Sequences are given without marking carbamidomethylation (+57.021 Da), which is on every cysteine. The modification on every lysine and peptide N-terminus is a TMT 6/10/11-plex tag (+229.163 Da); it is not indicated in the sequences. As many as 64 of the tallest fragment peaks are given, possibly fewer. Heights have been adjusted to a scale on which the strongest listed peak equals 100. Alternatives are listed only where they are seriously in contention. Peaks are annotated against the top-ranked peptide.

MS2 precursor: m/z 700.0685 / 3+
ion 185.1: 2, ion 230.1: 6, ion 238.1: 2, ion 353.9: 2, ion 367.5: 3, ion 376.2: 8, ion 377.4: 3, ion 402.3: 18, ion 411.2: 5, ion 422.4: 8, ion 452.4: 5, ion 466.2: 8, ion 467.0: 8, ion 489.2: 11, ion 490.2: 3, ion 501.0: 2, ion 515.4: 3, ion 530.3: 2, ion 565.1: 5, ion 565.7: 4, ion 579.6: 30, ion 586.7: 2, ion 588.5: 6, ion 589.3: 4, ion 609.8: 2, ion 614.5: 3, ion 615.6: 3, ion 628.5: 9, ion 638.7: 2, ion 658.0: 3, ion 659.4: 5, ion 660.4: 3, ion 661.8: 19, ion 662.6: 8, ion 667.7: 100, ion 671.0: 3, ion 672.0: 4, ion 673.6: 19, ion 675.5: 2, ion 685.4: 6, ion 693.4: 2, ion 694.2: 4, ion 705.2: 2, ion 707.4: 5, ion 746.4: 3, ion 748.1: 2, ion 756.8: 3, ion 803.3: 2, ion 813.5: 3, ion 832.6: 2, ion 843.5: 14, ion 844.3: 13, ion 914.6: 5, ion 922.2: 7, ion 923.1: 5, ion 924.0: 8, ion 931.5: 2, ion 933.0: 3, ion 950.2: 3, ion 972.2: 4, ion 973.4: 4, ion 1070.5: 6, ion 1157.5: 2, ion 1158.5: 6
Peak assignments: y1 (376.2), y1 M+1 (377.4), b3-H3PO4^2 (402.3), y6^2 (422.4), b4-H3PO4^2 (466.2), y2 (489.2), y2 M+1 (490.2), b6-H3PO4^2 (579.6), y3 (588.5), b6^2 (628.5), y4 (659.4), precursor-H3PO4^3 (667.7), y5 (746.4), y6 (843.5), b4-H3PO4 (931.5)
Peptide: KFS[+79.9663]QPEPSAVLK
Confidence: 99%
Also possible: none found
Formula: C85[13C]12H160N18[15N]3O27P | Theoretical neutral mass: 2097.1844 Da | Mass error: -0.3 ppm | Protein match: PML-RARA-regulated adapter molecule 1 (PRAM1, Q96QH2) | Protein positions: 356-367 | Precursor neutral mass: 2097.184 Da

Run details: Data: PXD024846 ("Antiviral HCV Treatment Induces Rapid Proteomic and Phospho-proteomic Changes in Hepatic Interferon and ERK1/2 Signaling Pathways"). The sample was taken from Homo sapiens. Experimental condition: material: liver biopsy; clinical group: chronic hepatitis C virus infection; treatment: before and after direct-acting antiviral therapy mixed in TMT plex. The experiment used Orbitrap Fusion as its mass spectrometer. Fragment masses are of low resolution, good to about 0.5 m/z.